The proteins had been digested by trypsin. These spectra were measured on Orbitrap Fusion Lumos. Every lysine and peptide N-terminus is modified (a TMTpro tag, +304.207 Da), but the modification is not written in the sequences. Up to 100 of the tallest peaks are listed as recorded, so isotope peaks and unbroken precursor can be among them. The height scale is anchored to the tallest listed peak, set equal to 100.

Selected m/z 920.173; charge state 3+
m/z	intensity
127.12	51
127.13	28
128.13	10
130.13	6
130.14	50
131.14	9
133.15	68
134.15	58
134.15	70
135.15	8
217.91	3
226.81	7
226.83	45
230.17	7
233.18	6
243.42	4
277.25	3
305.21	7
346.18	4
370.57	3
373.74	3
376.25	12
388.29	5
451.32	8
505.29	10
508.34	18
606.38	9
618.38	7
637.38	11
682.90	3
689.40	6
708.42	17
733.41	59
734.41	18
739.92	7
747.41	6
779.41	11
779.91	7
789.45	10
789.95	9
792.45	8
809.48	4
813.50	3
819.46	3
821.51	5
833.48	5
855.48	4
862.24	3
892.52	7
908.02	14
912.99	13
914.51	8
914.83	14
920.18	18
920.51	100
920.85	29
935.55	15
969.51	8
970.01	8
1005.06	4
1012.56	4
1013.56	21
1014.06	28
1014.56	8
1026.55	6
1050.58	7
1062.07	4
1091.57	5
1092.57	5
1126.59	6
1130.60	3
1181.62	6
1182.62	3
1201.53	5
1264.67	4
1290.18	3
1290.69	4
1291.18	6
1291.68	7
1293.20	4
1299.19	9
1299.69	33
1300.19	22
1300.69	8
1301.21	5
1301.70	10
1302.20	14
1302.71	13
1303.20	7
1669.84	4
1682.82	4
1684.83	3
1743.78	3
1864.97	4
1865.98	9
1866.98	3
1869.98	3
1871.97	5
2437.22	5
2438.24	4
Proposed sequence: AELDPDKTVMDNLAEGK 99%
Mods: only the fixed ones; Cleavages seen: 14 of 16; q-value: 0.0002
Fragment annotation:
127.12	tag reporter
127.13	tag reporter
128.13	tag reporter
130.13	tag reporter
130.14	tag reporter
131.14	tag reporter
133.15	tag reporter
134.15	tag reporter
134.15	tag reporter
135.15	tag reporter
305.21	tag ion
376.25	b1
451.32	y1
505.29	b2
508.34	y2
618.38	b3
637.38	y3
689.40	b7^2
708.42	y4
733.41	b4
734.41	b4+i
739.92	b8^2
789.45	b9^2
789.95	b9^2+i
821.51	y5
914.51	precursor-NH3^3
920.18	precursor^3
935.55	y6
969.51	b12^2
970.01	b12^2+i
1005.06	y13-NH3^2
1013.56	y13^2
1014.06	y13^2+i
1014.56	y13^2+2i
1050.58	y7
1062.07	y14-H2O^2
1181.62	y8
1182.62	y8+i